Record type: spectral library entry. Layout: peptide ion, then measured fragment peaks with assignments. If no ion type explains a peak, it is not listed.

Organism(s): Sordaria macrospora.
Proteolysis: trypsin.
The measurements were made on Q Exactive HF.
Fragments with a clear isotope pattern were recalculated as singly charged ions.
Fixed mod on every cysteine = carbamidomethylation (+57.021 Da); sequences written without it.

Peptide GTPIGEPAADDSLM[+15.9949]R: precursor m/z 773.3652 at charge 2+
159.077	29	b2
175.122	107	y1
228.134	31	a3
238.119	202	b3-H2O
256.130	91	b3
369.214	133	b4
408.225	31	b5-H2O
458.271	69	y4-CH4SO
496.233	127	y9(2+)
522.267	105	y4
537.268	229	b6-H2O
555.278	56	b6
637.293	76	y5
752.327	32	y6
823.360	79	y7
894.394	32	y8
927.455	856	y9-CH4SO
991.454	999	y9
1113.513	223	y11-CH4SO
1177.519	408	y11
1290.589	26	y12
1323.648	90	y13-CH4SO
1387.658	302	y13
Certainty: 0.99

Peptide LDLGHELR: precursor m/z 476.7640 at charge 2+
84.045	39	imm E-H2O
86.097	999	imm L/I
88.040	19	imm D
102.056	21	imm E
110.072	205	imm H
112.088	18	imm R-NH3
143.118	18	int LG-CO
158.093	49	y1-NH3
167.093	26	int GH-CO
171.113	16	int LG
175.119	331	y1
195.089	55	int GH
201.124	147	a2
211.108	33	b2-H2O
229.119	111	b2
308.170	37	int LGH
342.201	29	b3
417.249	114	y3
536.282	17	b5
554.306	241	y4
594.300	19	y5-NH3
611.327	637	y5
724.412	216	y6
Certainty: 0.95